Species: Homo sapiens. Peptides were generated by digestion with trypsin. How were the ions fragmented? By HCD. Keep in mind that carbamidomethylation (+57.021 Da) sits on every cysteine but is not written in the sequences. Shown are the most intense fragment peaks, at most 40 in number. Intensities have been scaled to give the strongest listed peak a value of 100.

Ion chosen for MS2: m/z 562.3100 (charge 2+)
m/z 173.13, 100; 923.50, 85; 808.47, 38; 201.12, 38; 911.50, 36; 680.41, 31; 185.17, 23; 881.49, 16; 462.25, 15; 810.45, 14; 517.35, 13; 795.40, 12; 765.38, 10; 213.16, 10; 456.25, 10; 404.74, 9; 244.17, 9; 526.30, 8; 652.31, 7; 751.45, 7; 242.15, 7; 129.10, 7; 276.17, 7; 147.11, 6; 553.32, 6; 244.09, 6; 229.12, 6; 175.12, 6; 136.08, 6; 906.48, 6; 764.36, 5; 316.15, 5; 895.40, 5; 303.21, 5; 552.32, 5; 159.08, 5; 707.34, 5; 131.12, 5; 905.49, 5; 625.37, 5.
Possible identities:
* SIDGAYTIRK (confident)
PTMs: none
Error: +1.9 ppm
Matched intensity: 63%
Cleavages seen: 7 of 9
Taxon: Homo sapiens
Measured neutral mass: 1122.605 Da
Order not shown by the fragments: S1-I2, T7-I8
Labelled peaks: y1-H2O = 129.10, immonium Y = 136.08, y1 = 147.11, a2 = 173.13, b2 = 201.12, int. ID = 229.12, int. DGA = 244.09, y2 = 303.21, b3 = 316.15, y7 2+ = 404.74, y8 2+ = 462.25, y4 = 517.35, y5 = 680.41, y6 = 751.45, y7 = 808.47, y8-H2O = 905.49, y8 = 923.50
Likely also present: VLTGQVHELK, charge 2, m/z 562.33; its peaks: b2 = 213.16, y4 = 526.30, y5 = 625.37, y7 = 810.45, y8 = 911.50